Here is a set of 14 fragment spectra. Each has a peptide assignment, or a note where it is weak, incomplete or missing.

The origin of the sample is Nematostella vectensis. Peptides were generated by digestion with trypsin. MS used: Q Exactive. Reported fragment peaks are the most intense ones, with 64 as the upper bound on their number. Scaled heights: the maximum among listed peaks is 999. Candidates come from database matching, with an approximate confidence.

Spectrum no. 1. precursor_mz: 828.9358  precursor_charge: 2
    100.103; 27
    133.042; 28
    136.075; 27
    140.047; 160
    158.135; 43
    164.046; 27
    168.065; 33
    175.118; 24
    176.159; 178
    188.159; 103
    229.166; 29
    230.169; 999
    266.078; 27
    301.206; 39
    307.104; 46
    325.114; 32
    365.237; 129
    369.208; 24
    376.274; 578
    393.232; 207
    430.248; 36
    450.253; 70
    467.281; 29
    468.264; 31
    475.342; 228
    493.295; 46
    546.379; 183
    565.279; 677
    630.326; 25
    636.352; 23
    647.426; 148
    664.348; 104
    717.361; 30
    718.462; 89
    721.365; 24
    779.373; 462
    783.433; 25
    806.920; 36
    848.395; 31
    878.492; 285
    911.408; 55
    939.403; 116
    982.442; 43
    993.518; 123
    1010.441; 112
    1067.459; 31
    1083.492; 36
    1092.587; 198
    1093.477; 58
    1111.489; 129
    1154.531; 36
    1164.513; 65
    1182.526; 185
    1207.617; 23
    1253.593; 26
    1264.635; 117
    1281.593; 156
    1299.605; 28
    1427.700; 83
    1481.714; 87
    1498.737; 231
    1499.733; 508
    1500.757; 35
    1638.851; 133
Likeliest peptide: [TMT6plex]-YGDVDC[Carbamidomethyl]ATAVK[TMT6plex]
Confidence: 0.75
Ions assigned: 133.042 is imm. C(cam), 136.075 is imm. Y, 230.169 is intact tag, 365.237 is a1, 376.274 is y1, 393.232 is b1, 450.253 is b2, 475.342 is y2, 546.379 is y3, 565.279 is b3, 636.352 is a4, 647.426 is y4, 664.348 is b4, 718.462 is y5, 779.373 is b5, 878.492 is y6, 911.408 is a6, 939.403 is b6, 982.442 is a7, 993.518 is y7, 1010.441 is b7, 1083.492 is a8, 1092.587 is y8, 1093.477 is b8-18, 1111.489 is b8, 1154.531 is a9, 1164.513 is b9-18, 1182.526 is b9, 1207.617 is y9, 1253.593 is a10, 1264.635 is y10, 1281.593 is b10

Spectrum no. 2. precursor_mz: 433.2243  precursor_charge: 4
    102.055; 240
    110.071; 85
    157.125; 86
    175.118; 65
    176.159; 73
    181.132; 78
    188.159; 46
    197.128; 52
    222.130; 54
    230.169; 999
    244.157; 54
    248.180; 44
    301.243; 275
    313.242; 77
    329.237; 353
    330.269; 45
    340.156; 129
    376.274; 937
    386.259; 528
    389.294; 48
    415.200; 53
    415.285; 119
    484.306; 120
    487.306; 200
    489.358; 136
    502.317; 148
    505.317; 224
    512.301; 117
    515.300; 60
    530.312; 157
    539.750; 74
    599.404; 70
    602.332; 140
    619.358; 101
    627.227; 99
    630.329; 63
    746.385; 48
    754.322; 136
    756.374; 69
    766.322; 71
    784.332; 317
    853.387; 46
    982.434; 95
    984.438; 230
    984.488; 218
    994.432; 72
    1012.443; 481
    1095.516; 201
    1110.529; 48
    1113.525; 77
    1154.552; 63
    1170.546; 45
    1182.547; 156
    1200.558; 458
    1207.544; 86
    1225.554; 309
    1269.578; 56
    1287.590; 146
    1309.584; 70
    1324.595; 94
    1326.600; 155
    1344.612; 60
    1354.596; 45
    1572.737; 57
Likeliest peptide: [TMT6plex]-VGGSSEVEVNEK[TMT6plex] + a potassium ion in place of a proton (+37.956 Da) (site open)
Confidence: 0.90
Taxon: Nematostella vectensis
Ions assigned: 102.055 is imm. E, 230.169 is intact tag, 244.157 is y2-18^2+, 301.243 is a1, 329.237 is b1, 376.274 is y1, 386.259 is b2, 415.285 is a3, 487.306 is y2-18, 502.317 is a4, 505.317 is y2, 512.301 is b4-18, 530.312 is b4, 602.332 is y3-17, 619.358 is y3, 746.385 is b6, 984.488 is y6, 994.432 is b8-18, 1012.443 is b8, 1095.516 is y7-18, 1113.525 is y7, 1182.547 is y8-18, 1200.558 is y8, 1207.544 is b10-18, 1225.554 is b10, 1269.578 is y9-18, 1287.590 is y9, 1326.600 is y10-18, 1344.612 is y10, 1354.596 is b11

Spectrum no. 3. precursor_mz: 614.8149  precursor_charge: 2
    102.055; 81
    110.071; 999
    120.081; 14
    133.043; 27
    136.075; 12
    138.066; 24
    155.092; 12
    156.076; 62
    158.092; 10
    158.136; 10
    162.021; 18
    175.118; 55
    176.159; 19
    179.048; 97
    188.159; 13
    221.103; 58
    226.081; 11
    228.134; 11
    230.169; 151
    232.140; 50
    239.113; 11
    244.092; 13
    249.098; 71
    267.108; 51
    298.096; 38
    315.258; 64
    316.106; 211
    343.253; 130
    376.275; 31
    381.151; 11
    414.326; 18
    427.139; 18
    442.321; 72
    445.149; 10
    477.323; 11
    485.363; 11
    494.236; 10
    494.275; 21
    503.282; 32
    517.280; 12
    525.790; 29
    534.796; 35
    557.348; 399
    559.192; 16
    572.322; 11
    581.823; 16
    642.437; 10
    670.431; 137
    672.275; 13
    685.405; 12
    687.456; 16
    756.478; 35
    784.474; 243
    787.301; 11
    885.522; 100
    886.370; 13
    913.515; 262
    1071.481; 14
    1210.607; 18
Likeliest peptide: [TMT6plex]-IVDINEHC[Carbamidomethyl]
Confidence: 0.99
Explained intensity: 85%
Ions assigned: 102.055 is imm. E, 110.071 is imm. H, 133.043 is imm. C(cam), 179.048 is y1, 226.081 is int(NE-18), 228.134 is int(IN), 230.169 is intact tag, 239.113 is int(EH-28), 244.092 is int(NE), 249.098 is int(EH-18), 267.108 is int(EH), 298.096 is y2-18, 315.258 is a1, 316.106 is y2, 343.253 is b1, 381.151 is int(NEH), 414.326 is a2, 427.139 is y3-18, 442.321 is b2, 445.149 is y3, 494.236 is int(INEH), 517.280 is b7-17^2+, 525.790 is b7^2+, 557.348 is b3, 559.192 is y4, 642.437 is a4, 670.431 is b4, 672.275 is y5, 756.478 is a5, 784.474 is b5, 787.301 is y6, 885.522 is a6, 886.370 is y7, 913.515 is b6

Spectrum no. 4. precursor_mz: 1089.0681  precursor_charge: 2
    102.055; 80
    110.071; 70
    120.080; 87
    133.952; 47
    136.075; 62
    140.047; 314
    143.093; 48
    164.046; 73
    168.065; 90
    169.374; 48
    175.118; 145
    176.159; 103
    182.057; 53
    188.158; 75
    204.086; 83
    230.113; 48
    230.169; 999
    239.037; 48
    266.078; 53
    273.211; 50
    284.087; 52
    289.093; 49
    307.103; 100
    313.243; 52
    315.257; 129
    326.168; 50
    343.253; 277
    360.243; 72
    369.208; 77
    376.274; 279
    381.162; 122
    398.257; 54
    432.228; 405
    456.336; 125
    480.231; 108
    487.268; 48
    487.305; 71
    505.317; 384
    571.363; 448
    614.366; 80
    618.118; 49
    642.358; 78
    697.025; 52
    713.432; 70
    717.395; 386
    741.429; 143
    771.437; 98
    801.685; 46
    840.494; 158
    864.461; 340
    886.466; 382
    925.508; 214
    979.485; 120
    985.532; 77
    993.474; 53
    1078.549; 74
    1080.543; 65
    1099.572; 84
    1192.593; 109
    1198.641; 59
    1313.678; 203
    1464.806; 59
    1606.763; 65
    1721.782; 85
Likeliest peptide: [TMT6plex]-LLDAEDVNVDFPDEK[TMT6plex]
Confidence: 0.99
Explained intensity: 58% | Taxon: Nematostella vectensis
Ions assigned: 102.055 is imm. E, 120.080 is imm. F, 230.169 is intact tag, 315.257 is a1, 343.253 is b1, 376.274 is y1, 456.336 is b2, 487.305 is y2-18, 505.317 is y2, 571.363 is b3, 717.395 is y4, 771.437 is b5, 864.461 is y5, 886.466 is b6, 979.485 is y6, 985.532 is b7, 1078.549 is y7, 1080.543 is precursor-17^2+, 1099.572 is b8, 1192.593 is y8, 1198.641 is b9, 1313.678 is b10, 1606.763 is y12, 1721.782 is y13

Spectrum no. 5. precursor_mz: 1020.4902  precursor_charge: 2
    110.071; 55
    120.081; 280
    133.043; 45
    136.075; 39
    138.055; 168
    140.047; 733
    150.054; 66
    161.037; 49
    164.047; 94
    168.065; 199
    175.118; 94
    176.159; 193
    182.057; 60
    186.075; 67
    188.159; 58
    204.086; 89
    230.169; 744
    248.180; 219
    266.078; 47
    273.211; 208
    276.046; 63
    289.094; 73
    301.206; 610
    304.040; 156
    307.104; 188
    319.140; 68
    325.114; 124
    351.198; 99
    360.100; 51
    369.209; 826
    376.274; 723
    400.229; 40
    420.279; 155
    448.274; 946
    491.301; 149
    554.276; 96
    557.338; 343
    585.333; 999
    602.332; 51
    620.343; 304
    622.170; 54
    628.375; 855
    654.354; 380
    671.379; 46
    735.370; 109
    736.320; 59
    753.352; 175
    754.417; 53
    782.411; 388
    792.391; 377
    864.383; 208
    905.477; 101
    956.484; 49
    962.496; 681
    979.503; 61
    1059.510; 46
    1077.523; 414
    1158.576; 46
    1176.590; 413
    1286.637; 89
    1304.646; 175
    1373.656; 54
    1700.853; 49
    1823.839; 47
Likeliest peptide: [TMT6plex]-AFHC[Trioxidation]QVDGLGDEDK[TMT6plex]
Confidence: 0.90
Explained intensity: 57% | Taxon: Nematostella vectensis
Ions assigned: 110.071 is imm. H, 120.081 is imm. F, 230.169 is intact tag, 273.211 is a1, 301.206 is b1, 360.100 is int(DED), 376.274 is y1, 420.279 is a2, 448.274 is b2, 491.301 is y2, 557.338 is a3, 585.333 is b3, 602.332 is y3-18, 620.343 is y3, 735.370 is y4, 736.320 is b4, 792.391 is y5, 864.383 is b5, 905.477 is y6, 962.496 is y7, 1059.510 is y8-18, 1077.523 is y8, 1158.576 is y9-18, 1176.590 is y9, 1286.637 is y10-18, 1304.646 is y10

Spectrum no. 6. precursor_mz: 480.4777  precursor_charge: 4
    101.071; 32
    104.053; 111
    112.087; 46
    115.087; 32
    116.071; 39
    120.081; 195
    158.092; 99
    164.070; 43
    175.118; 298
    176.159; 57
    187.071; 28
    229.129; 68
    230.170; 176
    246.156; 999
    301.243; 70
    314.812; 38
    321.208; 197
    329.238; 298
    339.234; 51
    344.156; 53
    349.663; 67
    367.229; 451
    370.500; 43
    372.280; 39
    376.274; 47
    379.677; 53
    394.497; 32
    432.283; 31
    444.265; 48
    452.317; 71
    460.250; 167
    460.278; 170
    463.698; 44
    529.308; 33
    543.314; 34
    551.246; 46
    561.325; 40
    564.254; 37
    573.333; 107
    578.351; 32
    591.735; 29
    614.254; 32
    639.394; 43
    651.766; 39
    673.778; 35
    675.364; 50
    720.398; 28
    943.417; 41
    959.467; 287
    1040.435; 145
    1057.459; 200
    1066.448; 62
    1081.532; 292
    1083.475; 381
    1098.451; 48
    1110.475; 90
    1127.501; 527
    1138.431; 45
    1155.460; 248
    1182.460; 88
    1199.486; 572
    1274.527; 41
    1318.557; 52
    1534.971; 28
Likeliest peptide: [TMT6plex]-VMTNQENDFLVDAR with a calcium ion in place of two protons (+37.947 Da) (unlocalised)
Confidence: 0.90
Taxon: Nematostella vectensis
Ions assigned: 101.071 is imm. Q, 104.053 is imm. M, 112.087 is imm. R-17, 120.081 is imm. F, 158.092 is y1-17, 175.118 is y1, 187.071 is int(DA), 229.129 is y2-17, 230.170 is intact tag, 246.156 is y2, 301.243 is a1, 329.238 is b1, 344.156 is y3-17, 432.283 is a2, 460.250 is y4, 460.278 is b2, 543.314 is b3-18, 561.325 is b3, 573.333 is y5, 614.254 is y10-17^2+, 675.364 is b4, 720.398 is y6, 1098.451 is y9-18, 1182.460 is b8-17, 1199.486 is b8

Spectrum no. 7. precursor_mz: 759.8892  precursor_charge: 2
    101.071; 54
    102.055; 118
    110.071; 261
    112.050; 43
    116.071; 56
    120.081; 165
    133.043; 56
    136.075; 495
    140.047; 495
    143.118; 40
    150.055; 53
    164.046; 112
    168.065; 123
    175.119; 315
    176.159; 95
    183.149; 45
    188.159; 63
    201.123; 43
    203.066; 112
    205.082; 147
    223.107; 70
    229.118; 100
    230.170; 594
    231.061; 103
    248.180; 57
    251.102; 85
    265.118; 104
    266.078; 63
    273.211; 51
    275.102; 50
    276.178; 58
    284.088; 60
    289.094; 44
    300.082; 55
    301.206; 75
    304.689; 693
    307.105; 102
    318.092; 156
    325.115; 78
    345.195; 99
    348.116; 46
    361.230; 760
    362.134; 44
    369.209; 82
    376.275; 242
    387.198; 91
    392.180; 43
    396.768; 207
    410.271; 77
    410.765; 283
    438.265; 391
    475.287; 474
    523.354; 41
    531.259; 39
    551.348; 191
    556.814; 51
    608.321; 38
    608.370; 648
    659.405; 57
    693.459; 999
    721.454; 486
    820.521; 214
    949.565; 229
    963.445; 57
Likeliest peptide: [TMT6plex]-AHLGIVEYSDDA
Confidence: 0.99
Explained intensity: 53% | Taxon: Nematostella vectensis
Ions assigned: 102.055 is imm. E, 110.071 is imm. H, 136.075 is imm. Y, 205.082 is y2, 230.170 is intact tag, 273.211 is a1, 300.082 is int(SDD-18), 301.206 is b1, 318.092 is int(SDD), 392.180 is int(VEY), 410.271 is a2, 410.765 is b6^2+, 438.265 is b2, 475.287 is b7^2+, 523.354 is a3, 551.348 is b3, 556.814 is b8^2+, 608.370 is b4, 693.459 is a5, 721.454 is b5, 820.521 is b6, 949.565 is b7

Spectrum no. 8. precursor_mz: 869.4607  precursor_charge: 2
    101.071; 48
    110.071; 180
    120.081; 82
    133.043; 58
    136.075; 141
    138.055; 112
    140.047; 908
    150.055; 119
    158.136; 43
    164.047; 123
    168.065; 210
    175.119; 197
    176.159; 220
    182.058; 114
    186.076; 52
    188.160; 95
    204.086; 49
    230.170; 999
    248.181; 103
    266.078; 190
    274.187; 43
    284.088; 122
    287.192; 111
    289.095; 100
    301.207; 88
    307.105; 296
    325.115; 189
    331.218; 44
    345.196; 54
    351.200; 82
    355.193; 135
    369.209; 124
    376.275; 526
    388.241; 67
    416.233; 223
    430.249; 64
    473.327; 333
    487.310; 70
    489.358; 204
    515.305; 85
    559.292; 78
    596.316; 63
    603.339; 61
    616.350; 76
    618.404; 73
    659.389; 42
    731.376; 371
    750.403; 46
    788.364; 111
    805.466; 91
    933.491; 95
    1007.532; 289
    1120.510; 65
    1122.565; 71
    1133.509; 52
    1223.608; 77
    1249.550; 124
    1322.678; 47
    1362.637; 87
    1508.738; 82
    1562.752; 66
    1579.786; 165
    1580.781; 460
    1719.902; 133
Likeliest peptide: [TMT6plex]-GEVTDGW[Dioxidation]NEIK[TMT6plex]
Confidence: 0.85
Explained intensity: 37% | Taxon: Nematostella vectensis
Ions assigned: 230.170 is intact tag, 287.192 is b1, 376.275 is y1, 388.241 is a2, 416.233 is b2, 487.310 is a3, 489.358 is y2, 515.305 is b3, 616.350 is b4, 618.404 is y3, 731.376 is b5, 933.491 is y5-17, 1007.532 is y6, 1120.510 is b8, 1122.565 is y7, 1223.608 is y8, 1249.550 is b9, 1322.678 is y9, 1362.637 is b10

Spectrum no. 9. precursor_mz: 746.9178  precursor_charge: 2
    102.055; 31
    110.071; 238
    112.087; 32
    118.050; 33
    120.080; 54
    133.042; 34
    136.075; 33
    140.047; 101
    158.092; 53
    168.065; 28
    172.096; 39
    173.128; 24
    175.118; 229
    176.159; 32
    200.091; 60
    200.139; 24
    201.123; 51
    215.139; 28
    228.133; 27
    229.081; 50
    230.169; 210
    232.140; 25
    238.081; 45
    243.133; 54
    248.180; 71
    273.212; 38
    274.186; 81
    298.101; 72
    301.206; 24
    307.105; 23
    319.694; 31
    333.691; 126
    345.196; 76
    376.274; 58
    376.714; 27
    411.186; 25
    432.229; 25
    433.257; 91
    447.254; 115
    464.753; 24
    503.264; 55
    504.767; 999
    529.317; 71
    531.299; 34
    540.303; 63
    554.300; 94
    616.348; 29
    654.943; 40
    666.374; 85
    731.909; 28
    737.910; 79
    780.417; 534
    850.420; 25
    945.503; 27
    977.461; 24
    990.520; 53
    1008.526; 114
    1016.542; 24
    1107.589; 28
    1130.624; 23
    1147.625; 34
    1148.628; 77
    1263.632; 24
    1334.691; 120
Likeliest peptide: [TMT6plex]-DSALELSALSTR via the M+1 peak
Confidence: 0.75
Ions assigned: 102.055 is imm. E, 112.087 is imm. R-17, 158.092 is y1-17, 175.118 is y1, 230.169 is intact tag, 345.196 is b1, 432.229 is b2, 503.264 is b3, 616.348 is b4, 945.503 is b7, 1016.542 is b8, 1147.625 is y11, 1148.628 is y11 iso1

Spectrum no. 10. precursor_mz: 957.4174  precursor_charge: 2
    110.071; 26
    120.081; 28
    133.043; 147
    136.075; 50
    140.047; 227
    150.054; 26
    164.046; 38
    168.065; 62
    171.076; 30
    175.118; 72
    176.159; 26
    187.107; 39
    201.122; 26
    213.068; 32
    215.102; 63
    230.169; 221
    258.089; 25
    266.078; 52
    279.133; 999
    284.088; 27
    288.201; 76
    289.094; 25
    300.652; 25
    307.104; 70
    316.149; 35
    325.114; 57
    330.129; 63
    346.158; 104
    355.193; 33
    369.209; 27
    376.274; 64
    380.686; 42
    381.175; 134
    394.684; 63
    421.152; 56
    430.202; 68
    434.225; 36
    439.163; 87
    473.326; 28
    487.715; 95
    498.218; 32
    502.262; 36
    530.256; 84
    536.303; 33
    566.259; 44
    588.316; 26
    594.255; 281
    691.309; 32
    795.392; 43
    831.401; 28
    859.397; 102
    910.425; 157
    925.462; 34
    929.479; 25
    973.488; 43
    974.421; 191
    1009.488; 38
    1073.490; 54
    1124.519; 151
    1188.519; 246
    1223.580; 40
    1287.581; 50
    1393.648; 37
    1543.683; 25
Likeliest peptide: [TMT6plex]-GM[Oxidation]C[Carbamidomethyl]PPADVDVTSC[Carbamidomethyl]PY
Confidence: 0.99
Explained intensity: 67%
Ions assigned: 133.043 is imm. C(cam), 136.075 is imm. Y, 187.107 is int(DV-28), 201.122 is int(VT), 215.102 is int(DV), 230.169 is intact tag, 258.089 is int(C[Carbamidomethyl]P), 279.133 is y2, 316.149 is int(DVT), 330.129 is int(DVD), 381.175 is int(PPAD), 421.152 is y3-18, 434.225 is b2, 439.163 is y3, 498.218 is int(PADVD), 530.256 is b3-64, 566.259 is a3, 594.255 is b3, 691.309 is b4, 831.401 is a6, 859.397 is b6, 910.425 is b7-64, 974.421 is b7, 1009.488 is b8-64, 1073.490 is b8, 1124.519 is b9-64, 1188.519 is b9, 1223.580 is b10-64, 1287.581 is b10

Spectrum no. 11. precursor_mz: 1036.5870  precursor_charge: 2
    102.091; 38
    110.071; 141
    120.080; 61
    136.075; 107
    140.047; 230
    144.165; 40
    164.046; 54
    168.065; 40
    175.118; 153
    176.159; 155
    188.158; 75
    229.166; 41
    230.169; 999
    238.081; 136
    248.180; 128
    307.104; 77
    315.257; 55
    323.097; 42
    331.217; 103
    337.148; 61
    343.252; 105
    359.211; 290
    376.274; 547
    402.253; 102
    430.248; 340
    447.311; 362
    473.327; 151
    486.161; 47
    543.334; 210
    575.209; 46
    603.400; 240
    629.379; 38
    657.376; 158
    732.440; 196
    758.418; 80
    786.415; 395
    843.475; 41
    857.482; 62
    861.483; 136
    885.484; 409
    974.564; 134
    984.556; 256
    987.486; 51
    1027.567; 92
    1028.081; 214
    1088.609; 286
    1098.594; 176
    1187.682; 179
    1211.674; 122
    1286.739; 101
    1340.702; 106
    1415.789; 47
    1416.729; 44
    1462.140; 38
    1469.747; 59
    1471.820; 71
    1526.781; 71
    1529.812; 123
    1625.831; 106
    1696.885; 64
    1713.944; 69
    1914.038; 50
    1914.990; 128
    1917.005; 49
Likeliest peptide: [TMT6plex]-Q[Deamidated]ALNEVVNLEEGVAK[TMT6plex]
Confidence: 0.99
Explained intensity: 72% | Taxon: Nematostella vectensis
Ions assigned: 230.169 is intact tag, 331.217 is a1, 359.211 is b1, 376.274 is y1, 402.253 is a2, 430.248 is b2, 447.311 is y2, 543.334 is b3, 603.400 is y4, 629.379 is a4, 657.376 is b4, 732.440 is y5, 758.418 is a5, 786.415 is b5, 843.475 is y6-18, 857.482 is y14^2+, 861.483 is y6, 885.484 is b6, 974.564 is y7, 984.556 is b7, 1027.567 is precursor-18^2+, 1088.609 is y8, 1098.594 is b8, 1187.682 is y9, 1211.674 is b9, 1286.739 is y10, 1340.702 is b10, 1415.789 is y11, 1469.747 is b11, 1526.781 is b12, 1529.812 is y12, 1625.831 is b13, 1696.885 is b14, 1713.944 is y14

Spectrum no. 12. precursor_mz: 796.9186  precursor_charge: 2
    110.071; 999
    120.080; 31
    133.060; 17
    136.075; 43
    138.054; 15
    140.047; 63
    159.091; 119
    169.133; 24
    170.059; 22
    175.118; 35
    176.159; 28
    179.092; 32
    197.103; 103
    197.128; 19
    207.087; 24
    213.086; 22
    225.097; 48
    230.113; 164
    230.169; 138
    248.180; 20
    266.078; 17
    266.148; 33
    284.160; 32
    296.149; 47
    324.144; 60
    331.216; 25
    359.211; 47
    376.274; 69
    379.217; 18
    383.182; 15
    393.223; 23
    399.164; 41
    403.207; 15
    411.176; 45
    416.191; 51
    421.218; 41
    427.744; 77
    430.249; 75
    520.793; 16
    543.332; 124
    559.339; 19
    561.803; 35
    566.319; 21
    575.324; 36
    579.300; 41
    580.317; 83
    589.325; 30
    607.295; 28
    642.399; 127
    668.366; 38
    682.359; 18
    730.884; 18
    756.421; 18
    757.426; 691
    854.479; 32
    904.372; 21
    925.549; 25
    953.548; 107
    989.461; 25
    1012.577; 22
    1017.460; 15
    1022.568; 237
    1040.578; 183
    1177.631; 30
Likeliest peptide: [TMT6plex]-EALVDPVSHWPN
Confidence: 0.99
Explained intensity: 83% | Taxon: Nematostella vectensis
Ions assigned: 110.071 is imm. H, 133.060 is y1, 159.091 is imm. W, 169.133 is int(PV-28), 197.103 is int(SH-28), 197.128 is int(PV), 207.087 is int(SH-18), 213.086 is y2-17, 225.097 is int(SH), 230.113 is y2, 230.169 is intact tag, 266.148 is int(PVS-18), 284.160 is int(PVS), 296.149 is int(HW-28), 324.144 is int(HW), 331.216 is a1, 359.211 is b1, 399.164 is y3-17, 411.176 is int(SHW), 416.191 is y3, 421.218 is int(PVSH), 430.249 is b2, 543.332 is b3, 580.317 is b9-18^2+, 589.325 is b9^2+, 607.295 is int(PVSHW), 642.399 is b4, 682.359 is b10^2+, 730.884 is b11^2+, 757.426 is b5, 854.479 is b6, 925.549 is a7, 953.548 is b7, 1012.577 is a8, 1022.568 is b8-18, 1040.578 is b8, 1177.631 is b9

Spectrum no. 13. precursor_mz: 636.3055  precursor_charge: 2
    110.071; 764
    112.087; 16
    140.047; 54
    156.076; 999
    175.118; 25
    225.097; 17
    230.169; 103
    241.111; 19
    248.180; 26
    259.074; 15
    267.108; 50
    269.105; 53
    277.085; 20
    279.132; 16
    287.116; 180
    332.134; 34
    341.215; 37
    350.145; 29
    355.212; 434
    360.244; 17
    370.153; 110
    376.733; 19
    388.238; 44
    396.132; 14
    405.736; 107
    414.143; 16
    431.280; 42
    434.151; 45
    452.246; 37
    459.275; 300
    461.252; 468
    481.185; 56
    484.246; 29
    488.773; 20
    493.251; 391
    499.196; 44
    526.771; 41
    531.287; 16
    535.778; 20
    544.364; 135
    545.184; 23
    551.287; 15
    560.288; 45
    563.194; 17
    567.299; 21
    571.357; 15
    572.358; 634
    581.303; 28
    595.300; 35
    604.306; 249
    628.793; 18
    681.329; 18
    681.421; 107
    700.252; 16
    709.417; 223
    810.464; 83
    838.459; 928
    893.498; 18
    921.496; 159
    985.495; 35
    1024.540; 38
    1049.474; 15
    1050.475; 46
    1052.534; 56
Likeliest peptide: [TMT6plex]-GTAIHEM[Oxidation]MH
Confidence: 0.99
Explained intensity: 82% | Taxon: Nematostella vectensis
Ions assigned: 110.071 is imm. H, 156.076 is y1, 230.169 is intact tag, 259.074 is int(EM[Oxidation]-18), 267.108 is int(HE), 269.105 is y2-18, 277.085 is int(EM[Oxidation]), 287.116 is y2, 355.212 is b5^2+, 360.244 is a2, 370.153 is y3-64, 388.238 is b2, 396.132 is int(HEM[Oxidation]-18), 414.143 is int(HEM[Oxidation]), 431.280 is a3, 434.151 is y3, 459.275 is b3, 484.246 is b7-18^2+, 493.251 is b7^2+, 499.196 is y4-64, 544.364 is a4, 545.184 is y4-18, 563.194 is y4, 572.358 is b4, 604.306 is precursor-64^2+, 681.421 is a5, 700.252 is y5, 709.417 is b5, 810.464 is a6, 838.459 is b6, 921.496 is b7-64, 985.495 is b7, 1052.534 is b8-64

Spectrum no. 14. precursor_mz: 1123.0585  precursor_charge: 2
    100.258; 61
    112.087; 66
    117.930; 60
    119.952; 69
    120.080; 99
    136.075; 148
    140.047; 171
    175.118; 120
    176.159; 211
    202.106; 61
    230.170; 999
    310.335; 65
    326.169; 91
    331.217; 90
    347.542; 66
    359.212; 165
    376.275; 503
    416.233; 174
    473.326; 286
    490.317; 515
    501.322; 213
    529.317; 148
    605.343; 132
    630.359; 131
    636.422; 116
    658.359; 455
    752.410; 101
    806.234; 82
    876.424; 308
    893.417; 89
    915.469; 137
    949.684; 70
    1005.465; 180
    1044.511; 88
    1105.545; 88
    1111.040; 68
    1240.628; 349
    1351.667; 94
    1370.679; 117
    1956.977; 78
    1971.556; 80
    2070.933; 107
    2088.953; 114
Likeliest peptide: [TMT6plex]-EGIEWEEVEYFN[Deamidated]NK[TMT6plex]
Confidence: 0.98
Explained intensity: 56% | Taxon: Nematostella vectensis
Ions assigned: 120.080 is imm. F, 136.075 is imm. Y, 230.170 is intact tag, 331.217 is a1, 359.212 is b1, 376.275 is y1, 416.233 is b2, 490.317 is y2, 501.322 is a3, 529.317 is b3, 605.343 is y3, 630.359 is a4, 658.359 is b4, 752.410 is y4, 915.469 is y5, 1044.511 is y6